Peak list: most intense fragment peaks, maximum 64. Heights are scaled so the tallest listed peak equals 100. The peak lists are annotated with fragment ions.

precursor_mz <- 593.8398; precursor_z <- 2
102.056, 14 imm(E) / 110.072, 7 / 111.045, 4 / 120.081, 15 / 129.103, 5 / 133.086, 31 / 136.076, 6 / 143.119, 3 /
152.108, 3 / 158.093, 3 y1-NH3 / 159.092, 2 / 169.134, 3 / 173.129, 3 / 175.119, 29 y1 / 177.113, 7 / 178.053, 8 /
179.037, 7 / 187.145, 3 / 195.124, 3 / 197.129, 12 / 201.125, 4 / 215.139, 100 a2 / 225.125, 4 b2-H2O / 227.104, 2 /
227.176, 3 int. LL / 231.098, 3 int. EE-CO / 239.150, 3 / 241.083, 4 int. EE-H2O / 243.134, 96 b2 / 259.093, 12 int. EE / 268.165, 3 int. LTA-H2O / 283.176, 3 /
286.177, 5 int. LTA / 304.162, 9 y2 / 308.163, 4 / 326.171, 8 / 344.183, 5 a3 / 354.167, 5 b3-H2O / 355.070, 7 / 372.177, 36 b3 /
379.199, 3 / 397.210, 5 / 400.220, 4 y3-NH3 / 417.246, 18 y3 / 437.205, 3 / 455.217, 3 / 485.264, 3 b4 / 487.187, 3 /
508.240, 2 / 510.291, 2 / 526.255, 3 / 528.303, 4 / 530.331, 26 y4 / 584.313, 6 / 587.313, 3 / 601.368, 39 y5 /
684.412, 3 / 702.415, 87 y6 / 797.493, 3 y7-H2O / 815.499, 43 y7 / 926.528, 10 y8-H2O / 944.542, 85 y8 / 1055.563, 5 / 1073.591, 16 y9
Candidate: LEELTALLER
Match confidence: confident
Runners-up: none
Modifications: none | Calculated monoisotopic mass: 1185.6605 Da | Matched intensity: 77% | Bond coverage: 9 of 9 | Precursor neutral mass: 1185.665 Da

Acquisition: The digesting enzyme was trypsin. Spectra from Q Exactive, fragmentation method HCD.